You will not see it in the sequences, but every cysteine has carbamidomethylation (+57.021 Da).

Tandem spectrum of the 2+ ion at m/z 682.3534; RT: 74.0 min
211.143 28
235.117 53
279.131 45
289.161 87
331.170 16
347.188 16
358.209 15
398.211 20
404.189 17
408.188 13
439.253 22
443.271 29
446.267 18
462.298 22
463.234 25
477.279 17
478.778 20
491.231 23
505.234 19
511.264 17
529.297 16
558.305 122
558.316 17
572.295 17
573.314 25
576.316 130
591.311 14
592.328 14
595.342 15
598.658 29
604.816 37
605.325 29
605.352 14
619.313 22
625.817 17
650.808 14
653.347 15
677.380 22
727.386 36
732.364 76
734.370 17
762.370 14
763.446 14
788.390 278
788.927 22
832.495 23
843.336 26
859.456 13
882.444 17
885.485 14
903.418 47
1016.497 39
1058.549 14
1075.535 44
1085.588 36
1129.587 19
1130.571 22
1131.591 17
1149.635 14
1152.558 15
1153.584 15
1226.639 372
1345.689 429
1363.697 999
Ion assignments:
b2: 235.117
y2: 289.161
y3: 404.189
int(PILD): 439.253
b4-H2O: 443.271
y4: 505.234
b5-H2O: 558.305
b5: 576.316
y11-H2O^2+: 604.816
y7: 788.390
b8: 859.456
y8: 903.418
y9: 1016.497
b10: 1075.535
y10: 1129.587
y11: 1226.639
parent: 1363.697
Peptide call: HPILDPSVTDNR
Estimated confidence: 99%
PTMs: none; Chemical formula: C58H94N18O20; Theoretical neutral mass: 1362.6892 Da; Precursor mass error: +2.2 ppm; Matched intensity: 63%; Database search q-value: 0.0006; Precursor neutral mass: 1362.692 Da; Cleavage: one end was not made by the enzyme

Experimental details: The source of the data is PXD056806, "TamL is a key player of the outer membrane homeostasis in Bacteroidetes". Origin (species): Flavobacterium johnsoniae. The protease here was trypsin. Acquisition was done on timsTOF Pro.